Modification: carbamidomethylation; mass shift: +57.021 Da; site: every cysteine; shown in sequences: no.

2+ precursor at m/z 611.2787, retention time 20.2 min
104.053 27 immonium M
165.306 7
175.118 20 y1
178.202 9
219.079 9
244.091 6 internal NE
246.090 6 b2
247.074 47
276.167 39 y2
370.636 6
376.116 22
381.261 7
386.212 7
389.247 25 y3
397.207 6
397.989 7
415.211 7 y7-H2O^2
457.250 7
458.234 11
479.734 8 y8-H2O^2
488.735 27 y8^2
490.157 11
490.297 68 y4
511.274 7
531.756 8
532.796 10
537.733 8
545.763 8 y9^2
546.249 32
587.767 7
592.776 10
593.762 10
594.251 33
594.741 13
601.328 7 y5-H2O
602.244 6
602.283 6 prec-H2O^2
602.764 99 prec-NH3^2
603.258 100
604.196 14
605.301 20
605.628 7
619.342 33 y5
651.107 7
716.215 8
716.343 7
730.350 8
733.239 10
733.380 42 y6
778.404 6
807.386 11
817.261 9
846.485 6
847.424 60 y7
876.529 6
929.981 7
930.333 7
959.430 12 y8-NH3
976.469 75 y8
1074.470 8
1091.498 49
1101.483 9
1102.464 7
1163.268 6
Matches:
1) MNENNETLTR (prob. 0.99)
Modifications: none
Calculated mass: 1220.5456 Da
Measured neutral mass: 1220.543 Da
Order not fixed by the main ion series: none

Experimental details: Sample details: run type: standard. Fragmentation by HCD. The sample consists of synthetic peptides.